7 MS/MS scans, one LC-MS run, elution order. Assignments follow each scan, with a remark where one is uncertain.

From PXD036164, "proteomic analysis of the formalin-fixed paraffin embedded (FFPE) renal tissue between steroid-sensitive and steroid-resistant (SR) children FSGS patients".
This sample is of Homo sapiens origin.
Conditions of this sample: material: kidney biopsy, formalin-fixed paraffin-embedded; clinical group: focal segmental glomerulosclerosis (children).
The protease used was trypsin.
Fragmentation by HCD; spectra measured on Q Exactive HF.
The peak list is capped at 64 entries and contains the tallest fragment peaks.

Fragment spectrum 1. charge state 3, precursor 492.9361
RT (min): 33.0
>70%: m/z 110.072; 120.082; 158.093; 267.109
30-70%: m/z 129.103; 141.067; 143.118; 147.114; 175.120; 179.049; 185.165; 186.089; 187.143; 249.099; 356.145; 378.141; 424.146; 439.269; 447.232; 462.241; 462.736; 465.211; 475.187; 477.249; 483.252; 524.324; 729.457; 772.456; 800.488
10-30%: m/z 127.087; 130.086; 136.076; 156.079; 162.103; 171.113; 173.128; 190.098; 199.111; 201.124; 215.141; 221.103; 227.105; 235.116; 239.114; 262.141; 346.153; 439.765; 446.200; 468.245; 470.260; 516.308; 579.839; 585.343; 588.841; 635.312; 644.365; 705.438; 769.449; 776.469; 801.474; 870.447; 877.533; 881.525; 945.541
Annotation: {"immonium F": 120.082, "y1-NH3": 158.093, "y1": 175.120, "y7++": 439.269, "y9++": 524.324, "y10-H2O++": 579.839, "y10++": 588.841, "y11-NH3++": 644.365, "y5": 705.438, "y6": 776.469, "y7": 877.533}
Best match: DGQEGITAFLQK[Methyl]R, probable, 85%
Molecular formula: C64H105N19O21
Mass error: +8.9 ppm
Bonds covered: 6 of 12
Residues whose order the peaks leave open: D1-Q3, G5-I6, F9-K12

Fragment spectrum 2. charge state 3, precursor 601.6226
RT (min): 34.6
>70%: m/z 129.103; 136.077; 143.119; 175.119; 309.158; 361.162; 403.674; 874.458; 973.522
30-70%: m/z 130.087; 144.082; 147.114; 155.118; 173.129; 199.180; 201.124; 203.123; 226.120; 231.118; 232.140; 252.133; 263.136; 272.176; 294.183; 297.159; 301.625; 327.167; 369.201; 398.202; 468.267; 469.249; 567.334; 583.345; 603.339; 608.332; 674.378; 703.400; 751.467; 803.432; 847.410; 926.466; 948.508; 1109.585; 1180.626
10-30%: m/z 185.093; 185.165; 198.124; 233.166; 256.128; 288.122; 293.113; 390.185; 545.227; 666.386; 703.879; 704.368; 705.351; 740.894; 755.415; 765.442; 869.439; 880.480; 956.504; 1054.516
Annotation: {"y1-H2O": 129.103, "y1-NH3": 130.087, "y1": 147.114, "b5-NH3++": 293.113, "y2": 294.183, "b5++": 301.625, "y6-H2O++": 369.201, "b7++": 403.674, "b4": 545.227, "y5": 608.332, "y6": 755.415, "y7": 869.439, "y8": 926.466, "y10": 1054.516}
Best match: [Formyl]-HNHQGFGAGNFNSLFK, likely, 65%

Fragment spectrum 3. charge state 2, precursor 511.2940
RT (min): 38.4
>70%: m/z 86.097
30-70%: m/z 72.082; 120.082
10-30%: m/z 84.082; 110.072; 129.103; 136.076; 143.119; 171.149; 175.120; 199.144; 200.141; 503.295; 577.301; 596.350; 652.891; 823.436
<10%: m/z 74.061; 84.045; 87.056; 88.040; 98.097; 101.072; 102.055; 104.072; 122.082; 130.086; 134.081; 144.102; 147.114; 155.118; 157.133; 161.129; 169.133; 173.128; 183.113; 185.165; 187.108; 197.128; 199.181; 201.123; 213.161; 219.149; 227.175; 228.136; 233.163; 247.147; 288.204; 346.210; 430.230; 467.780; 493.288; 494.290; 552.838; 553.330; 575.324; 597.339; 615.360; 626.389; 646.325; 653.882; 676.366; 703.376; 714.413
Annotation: none made
Best match: no reliable match

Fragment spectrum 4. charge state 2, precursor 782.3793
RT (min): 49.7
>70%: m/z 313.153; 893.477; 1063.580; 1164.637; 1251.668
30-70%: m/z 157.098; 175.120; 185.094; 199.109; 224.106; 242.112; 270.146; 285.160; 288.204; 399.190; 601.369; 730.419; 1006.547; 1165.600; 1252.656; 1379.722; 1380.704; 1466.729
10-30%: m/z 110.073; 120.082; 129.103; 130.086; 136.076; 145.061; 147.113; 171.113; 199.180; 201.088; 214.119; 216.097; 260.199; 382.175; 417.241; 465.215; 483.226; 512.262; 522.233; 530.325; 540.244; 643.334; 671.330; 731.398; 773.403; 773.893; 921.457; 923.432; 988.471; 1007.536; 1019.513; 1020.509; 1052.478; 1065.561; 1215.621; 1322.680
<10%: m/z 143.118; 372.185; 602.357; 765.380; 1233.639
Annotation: {"y1-H2O": 129.103, "y1-NH3": 130.086, "y1": 147.113, "a2": 171.113, "b2": 199.109, "y2": 260.199, "b3": 270.146, "b4": 399.190, "y7": 923.432, "y8": 1052.478}
Best match: [Formyl]-AVAEIEEM[Oxidation]C[Carbamidomethyl]NILK, unlikely, 35%

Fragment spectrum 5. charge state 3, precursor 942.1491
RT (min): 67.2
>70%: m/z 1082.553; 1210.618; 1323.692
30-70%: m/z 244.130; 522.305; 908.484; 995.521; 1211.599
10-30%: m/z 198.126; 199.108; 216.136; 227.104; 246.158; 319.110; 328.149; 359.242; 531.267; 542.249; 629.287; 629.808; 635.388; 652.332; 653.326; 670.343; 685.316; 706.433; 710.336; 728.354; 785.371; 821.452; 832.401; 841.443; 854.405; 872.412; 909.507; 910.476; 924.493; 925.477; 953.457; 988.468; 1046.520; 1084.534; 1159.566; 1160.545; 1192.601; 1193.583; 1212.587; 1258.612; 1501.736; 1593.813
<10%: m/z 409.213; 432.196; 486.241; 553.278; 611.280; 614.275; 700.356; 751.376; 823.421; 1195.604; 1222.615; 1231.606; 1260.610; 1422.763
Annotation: {"PE-CO internal": 199.108, "a2": 216.136, "PE internal": 227.104, "b2": 244.130, "y2": 246.158, "M[Oxidation]GN internal": 319.110, "PET internal": 328.149, "y3": 359.242, "IM[Oxidation]GN internal": 432.196, "y4": 522.305, "PETVD internal": 542.249, "y5": 635.388, "b6-H2O": 652.332, "b6": 670.343, "y6": 706.433, "b7": 785.371, "y7": 821.452, "b8-H2O": 854.405, "b8": 872.412, "y8": 908.484, "b9-H2O": 953.457, "y9": 995.521, "y10": 1082.553, "b10": 1084.534, "y11-H2O": 1192.601, "y11-NH3": 1193.583, "y11": 1210.618, "b11": 1231.606, "y12": 1323.692, "y13": 1422.763, "b14": 1501.736, "y15": 1593.813}
Best match: [Carbamidomethyl]-VSPETVDSVIM[Oxidation]GNVLQSSSDAIYLAR, possible, 55%

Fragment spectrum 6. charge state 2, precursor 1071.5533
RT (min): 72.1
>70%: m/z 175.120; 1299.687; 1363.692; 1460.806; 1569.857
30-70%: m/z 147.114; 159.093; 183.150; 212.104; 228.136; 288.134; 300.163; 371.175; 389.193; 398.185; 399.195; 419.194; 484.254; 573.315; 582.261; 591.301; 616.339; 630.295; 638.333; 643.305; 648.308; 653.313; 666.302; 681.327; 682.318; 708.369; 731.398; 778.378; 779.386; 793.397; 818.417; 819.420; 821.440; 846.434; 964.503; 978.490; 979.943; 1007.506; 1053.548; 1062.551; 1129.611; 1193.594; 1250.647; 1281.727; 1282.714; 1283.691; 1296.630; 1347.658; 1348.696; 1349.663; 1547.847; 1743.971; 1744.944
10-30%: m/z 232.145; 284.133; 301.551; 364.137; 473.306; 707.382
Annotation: {"y1": 147.114, "immonium W": 159.093, "y6": 708.369, "b7": 779.386, "y7": 821.440, "y9": 1007.506, "precursor-H2O++": 1062.551, "y11-CH4SO": 1129.611, "y11": 1193.594, "y13": 1363.692, "y15": 1547.847}
Best match: GYTSWAIGLSVADLAE[Methyl]SIM[Oxidation]K, unlikely, 35%

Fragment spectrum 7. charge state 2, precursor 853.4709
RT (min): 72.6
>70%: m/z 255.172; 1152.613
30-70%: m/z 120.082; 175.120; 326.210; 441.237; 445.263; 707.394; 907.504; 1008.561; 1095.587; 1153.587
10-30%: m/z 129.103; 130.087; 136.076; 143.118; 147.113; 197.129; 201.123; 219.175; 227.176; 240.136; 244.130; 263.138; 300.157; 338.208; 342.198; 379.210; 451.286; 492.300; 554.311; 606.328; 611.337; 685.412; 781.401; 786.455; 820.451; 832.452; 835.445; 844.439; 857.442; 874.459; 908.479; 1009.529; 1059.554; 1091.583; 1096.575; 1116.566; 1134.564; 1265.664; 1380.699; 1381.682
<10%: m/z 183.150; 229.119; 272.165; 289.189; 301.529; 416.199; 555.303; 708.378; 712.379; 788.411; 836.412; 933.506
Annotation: {"immonium F": 120.082, "y1": 175.120, "SI internal": 201.123, "a2": 227.176, "DL internal": 229.119, "b2": 255.172, "IAD internal": 300.157, "b3": 326.210, "y3": 379.210, "b4": 441.237, "y4": 492.300, "b5": 554.311, "y5": 606.328, "b6": 611.337, "y6": 707.394, "b8-H2O": 781.401, "y7": 820.451, "precursor-H2O++": 844.439, "y8": 907.504, "y9": 1008.561, "y10": 1095.587, "y11": 1152.613, "y12": 1265.664, "y13": 1380.699}
Best match: [Formyl]-LIADLGSTSITNLGFR, probable, 90%
Molecular formula: C75H124N20O25
Mass error: +13.2 ppm
Bonds covered: 13 of 15
Residues whose order the peaks leave open: L1-I2, G14-F15